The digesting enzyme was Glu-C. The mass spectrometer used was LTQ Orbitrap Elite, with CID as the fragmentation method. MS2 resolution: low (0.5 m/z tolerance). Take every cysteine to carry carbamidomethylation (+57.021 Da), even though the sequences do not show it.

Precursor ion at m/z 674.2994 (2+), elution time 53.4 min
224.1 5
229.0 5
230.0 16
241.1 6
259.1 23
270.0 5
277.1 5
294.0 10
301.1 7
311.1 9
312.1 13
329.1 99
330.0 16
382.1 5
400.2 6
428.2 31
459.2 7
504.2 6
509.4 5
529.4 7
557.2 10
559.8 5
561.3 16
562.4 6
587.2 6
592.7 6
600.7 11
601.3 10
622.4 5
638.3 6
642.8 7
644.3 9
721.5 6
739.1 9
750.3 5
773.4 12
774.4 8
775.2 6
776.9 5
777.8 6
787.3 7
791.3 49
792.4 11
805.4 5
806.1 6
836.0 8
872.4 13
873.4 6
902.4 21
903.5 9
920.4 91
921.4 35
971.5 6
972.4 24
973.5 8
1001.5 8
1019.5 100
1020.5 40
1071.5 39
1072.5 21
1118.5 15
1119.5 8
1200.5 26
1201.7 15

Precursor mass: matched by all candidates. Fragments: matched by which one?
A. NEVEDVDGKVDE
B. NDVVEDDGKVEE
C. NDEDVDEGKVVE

Option B: NDVVEDDGKVEE.

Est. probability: 0.99
Peak assignments: {"230.0": "b2", "259.1": "y2-H2O", "277.1": "y2", "301.1": "a3", "311.1": "b3-H2O", "312.1": "b3-NH3", "329.1": "b3", "400.2": "a4", "428.2": "b4", "504.2": "y4", "529.4": "a5", "557.2": "b5", "559.8": "y10++", "561.3": "y5", "562.4": "y5 isotope", "600.7": "b11++", "644.3": "a6", "773.4": "y7-H2O", "787.3": "b7", "791.3": "y7", "792.4": "y7 isotope", "902.4": "y8-H2O", "903.5": "y8-H2O isotope", "920.4": "y8", "921.4": "y8 isotope", "972.4": "b9", "973.5": "b9 isotope", "1001.5": "y9-H2O", "1019.5": "y9", "1020.5": "y9 isotope", "1071.5": "b10", "1072.5": "b10 isotope", "1118.5": "y10", "1119.5": "y10 isotope", "1200.5": "b11", "1201.7": "b11 isotope"}